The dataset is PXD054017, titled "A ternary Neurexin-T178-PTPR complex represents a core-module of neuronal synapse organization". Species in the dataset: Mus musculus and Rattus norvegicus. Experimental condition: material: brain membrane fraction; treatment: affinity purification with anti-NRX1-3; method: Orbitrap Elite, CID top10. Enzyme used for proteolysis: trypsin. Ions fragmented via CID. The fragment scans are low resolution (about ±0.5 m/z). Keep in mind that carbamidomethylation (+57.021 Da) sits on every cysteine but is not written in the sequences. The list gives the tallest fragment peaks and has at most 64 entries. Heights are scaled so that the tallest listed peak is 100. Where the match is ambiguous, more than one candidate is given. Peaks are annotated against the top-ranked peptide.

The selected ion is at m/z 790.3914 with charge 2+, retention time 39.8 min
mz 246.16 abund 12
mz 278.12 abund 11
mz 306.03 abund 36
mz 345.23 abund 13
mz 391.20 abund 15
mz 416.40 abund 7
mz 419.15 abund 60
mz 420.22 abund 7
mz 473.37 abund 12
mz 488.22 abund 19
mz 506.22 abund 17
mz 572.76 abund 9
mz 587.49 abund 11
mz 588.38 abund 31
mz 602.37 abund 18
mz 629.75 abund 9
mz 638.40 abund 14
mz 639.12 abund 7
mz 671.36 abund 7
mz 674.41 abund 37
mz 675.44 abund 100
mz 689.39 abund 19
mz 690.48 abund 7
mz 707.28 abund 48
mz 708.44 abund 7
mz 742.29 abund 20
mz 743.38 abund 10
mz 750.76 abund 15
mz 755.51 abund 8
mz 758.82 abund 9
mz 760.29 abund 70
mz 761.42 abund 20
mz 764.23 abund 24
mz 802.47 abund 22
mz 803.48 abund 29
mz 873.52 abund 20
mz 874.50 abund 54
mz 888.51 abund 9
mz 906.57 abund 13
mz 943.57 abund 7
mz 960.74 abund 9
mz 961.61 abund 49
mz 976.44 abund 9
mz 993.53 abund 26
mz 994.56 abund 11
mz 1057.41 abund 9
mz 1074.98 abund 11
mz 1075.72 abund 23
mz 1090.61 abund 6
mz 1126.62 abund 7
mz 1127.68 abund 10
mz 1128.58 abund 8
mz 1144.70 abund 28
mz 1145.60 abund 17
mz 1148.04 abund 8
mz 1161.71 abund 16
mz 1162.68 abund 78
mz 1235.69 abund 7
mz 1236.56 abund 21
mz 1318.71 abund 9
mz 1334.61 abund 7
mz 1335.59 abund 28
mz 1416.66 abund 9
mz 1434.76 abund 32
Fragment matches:
y2: 246.16
y3: 345.23
y4: 416.40
y5: 473.37
y6: 587.49
y7: 674.41
y8: 802.47
y9: 873.52
y12: 1161.71
b2: 306.03
b3: 419.15
b4: 506.22
b6: 707.28
b8: 906.57
b9: 993.53
b12: 1235.69
b13: 1334.61
y10-NH3: 943.57
b4-H2O: 488.22
b5-H2O: 602.37
b6-H2O: 689.39
b7-H2O: 760.29
b9-NH3: 976.44
b10-NH3: 1090.61
b14-NH3: 1416.66
a2: 278.12
a3: 391.20
b3 M+1: 420.22
b6-H2O M+1: 690.48
b6 M+1: 708.44
b7-H2O M+1: 761.42
b9 M+1: 994.56
Ranked matches:
1. (fo)-NYISNSAQSNGAVVK: 0.90
Monoisotopic mass: 1578.7638 Da
Mass error: +2.8 ppm
Share of listed intensity explained: 46%
Order not fixed by the main ion series: N1-Y2, N5-S6, V14-K15